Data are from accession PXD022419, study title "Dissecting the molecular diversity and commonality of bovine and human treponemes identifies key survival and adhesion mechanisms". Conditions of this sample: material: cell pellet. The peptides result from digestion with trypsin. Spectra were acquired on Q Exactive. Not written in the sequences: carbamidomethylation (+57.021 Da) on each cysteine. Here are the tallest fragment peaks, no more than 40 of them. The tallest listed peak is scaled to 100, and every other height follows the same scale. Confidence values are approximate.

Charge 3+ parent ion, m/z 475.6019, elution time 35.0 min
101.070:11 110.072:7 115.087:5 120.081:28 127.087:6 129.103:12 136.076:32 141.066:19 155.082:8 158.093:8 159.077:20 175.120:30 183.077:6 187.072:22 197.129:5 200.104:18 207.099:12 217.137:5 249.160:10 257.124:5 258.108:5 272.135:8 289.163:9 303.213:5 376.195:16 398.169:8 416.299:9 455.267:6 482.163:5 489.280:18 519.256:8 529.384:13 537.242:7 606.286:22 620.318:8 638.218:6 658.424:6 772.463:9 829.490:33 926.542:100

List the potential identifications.
ADAQLPGNEIIKR
Reliability: near certain, 99%

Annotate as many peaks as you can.
y1 (175.12), y2 (303.21), y3 (416.30), y4 (529.38), y5 (658.42), y6 (772.46), y7 (829.49), y8 (926.54), b2 (187.07), b3 (258.11), y1-NH3 (158.09), y8-NH3++ (455.27), a2 (159.08), int PG-CO (127.09), int PG (155.08), int AQ (200.10), int PGNE (398.17), imm(Q) (101.07)
Probably co-isolated: DNHDSSFMLSNR [z=3] - y2 (289.16), y3 (376.20), b4 (482.16), y4 (489.28), y5 (620.32)